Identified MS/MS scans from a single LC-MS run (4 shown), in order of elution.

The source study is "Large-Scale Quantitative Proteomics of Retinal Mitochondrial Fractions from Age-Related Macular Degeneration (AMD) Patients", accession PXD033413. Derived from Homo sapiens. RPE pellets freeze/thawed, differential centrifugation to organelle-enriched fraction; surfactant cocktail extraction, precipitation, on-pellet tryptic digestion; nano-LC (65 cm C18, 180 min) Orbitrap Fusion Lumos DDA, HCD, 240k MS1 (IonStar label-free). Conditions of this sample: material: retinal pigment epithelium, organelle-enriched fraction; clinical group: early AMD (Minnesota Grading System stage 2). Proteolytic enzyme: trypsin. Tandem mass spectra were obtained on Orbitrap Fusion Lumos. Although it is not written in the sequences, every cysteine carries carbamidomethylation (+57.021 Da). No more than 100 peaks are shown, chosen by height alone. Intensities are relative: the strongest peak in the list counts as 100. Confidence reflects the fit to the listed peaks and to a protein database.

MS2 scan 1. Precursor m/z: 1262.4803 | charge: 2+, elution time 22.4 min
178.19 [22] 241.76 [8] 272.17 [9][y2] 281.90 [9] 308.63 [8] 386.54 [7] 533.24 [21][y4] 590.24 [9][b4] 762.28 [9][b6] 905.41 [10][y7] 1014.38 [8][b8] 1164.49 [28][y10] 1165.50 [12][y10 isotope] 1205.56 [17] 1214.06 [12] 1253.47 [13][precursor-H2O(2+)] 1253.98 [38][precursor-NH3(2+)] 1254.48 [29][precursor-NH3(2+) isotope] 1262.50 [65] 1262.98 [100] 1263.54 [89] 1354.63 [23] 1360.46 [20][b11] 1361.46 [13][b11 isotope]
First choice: WKCDGDHDCADGSDEKDCTPR (highly likely)
Calculated monoisotopic mass: 2522.9485 Da
Error: -1.0 ppm

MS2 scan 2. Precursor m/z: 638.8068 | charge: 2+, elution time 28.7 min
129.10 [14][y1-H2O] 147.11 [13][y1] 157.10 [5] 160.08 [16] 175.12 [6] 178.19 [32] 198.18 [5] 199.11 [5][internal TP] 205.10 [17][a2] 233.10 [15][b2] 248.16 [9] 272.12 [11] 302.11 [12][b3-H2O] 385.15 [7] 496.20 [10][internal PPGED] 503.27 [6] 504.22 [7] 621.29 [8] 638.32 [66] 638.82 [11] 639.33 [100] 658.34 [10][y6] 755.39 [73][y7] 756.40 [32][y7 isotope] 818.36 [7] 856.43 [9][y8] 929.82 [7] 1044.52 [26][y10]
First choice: MTSTTPPGEDIK (highly likely)
Calculated monoisotopic mass: 1275.6017 Da
Error: -2.1 ppm

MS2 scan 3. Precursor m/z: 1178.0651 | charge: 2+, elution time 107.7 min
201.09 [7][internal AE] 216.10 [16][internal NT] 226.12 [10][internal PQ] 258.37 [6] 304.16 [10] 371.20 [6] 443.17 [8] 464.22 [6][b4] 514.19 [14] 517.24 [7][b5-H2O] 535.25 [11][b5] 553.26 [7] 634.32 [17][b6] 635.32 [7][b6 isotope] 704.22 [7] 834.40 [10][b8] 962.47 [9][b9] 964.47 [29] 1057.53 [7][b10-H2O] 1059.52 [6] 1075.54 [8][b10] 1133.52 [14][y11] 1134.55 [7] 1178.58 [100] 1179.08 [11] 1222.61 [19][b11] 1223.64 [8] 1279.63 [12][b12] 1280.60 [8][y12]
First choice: YDGKAVAEQLFGPQAQAENTAF (highly likely)
Calculated monoisotopic mass: 2354.1179 Da
Error: -1.0 ppm

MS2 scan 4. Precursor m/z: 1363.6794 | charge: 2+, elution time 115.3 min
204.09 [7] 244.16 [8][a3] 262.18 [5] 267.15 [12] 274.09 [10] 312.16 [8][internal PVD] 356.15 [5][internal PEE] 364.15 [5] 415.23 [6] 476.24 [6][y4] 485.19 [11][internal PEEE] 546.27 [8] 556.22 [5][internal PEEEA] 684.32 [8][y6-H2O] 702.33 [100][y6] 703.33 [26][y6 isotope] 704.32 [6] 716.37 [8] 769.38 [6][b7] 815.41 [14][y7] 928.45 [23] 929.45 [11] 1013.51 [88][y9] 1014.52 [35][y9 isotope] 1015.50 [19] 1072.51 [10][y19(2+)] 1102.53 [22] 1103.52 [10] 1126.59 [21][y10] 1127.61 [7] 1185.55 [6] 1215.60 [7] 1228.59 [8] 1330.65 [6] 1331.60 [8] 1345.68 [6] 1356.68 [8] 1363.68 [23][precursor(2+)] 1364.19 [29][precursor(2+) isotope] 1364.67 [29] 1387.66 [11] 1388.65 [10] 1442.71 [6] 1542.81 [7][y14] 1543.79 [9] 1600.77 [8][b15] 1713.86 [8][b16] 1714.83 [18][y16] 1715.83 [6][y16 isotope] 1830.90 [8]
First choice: VATPVDWKDGDSVMVLPTIPEEEAK (highly likely)
Calculated monoisotopic mass: 2725.3520 Da
Error: -2.9 ppm